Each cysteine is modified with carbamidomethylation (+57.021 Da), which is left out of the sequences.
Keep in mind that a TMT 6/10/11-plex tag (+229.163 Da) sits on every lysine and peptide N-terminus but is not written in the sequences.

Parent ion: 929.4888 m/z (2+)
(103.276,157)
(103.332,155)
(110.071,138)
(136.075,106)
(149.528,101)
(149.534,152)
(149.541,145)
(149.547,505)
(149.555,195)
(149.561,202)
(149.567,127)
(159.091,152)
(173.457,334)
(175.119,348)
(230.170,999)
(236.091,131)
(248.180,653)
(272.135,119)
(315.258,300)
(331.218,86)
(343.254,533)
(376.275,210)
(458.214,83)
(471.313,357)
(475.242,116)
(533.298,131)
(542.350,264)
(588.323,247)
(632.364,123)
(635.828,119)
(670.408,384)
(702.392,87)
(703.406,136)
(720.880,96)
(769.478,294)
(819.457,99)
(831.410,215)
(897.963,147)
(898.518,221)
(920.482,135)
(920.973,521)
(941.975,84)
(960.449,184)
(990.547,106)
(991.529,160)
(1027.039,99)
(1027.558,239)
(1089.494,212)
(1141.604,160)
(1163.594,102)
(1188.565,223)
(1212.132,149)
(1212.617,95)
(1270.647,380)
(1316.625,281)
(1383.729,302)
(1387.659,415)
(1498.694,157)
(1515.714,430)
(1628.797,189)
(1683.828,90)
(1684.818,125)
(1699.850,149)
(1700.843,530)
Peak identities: 175.119 [y1 +R] | 475.242 [y3 +WN] | 588.323 [y4 +L] | 831.410 [y6 +NE] | 960.449 [y7 +E] | 1089.494 [y8 +E] | 1188.565 [y9 +V] | 1316.625 [y10 +Q] | 1387.659 [y11 +A] | 1515.714 [y12 +Q] | 343.254 [b1 +L] | 471.313 [b2 +Q] | 542.350 [b3 +A] | 670.408 [b4 +Q] | 769.478 [b5 +V] | 898.518 [b6 +E] | 1027.558 [b7 +E] | 1141.604 [b8 +N] | 1270.647 [b9 +E] | 1383.729 [b10 +L] | 272.135 [y2-NH3] | 458.214 [y3-NH3] | 1498.694 [y12-NH3] | 315.258 [a1] | 920.482 [parent-H2O++] | 920.973 [parent-NH3++] | 159.091 [imm W] | 230.170 [cleaved tag]
Ranked matches:
  LQAQVEENELWNR (very strong, 99%)
Explained intensity: 57%
Bonds covered: 11 of 12
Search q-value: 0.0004
Order not fixed by the main ion series: W11-N12

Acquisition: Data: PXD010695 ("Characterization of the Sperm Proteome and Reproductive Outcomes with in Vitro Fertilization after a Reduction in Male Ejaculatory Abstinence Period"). Source species: Homo sapiens. Conditions of this sample: material: sperm from semen; clinical group: normal. Digestion protease: trypsin. Recorded with HCD fragmentation (instrument: Orbitrap Fusion).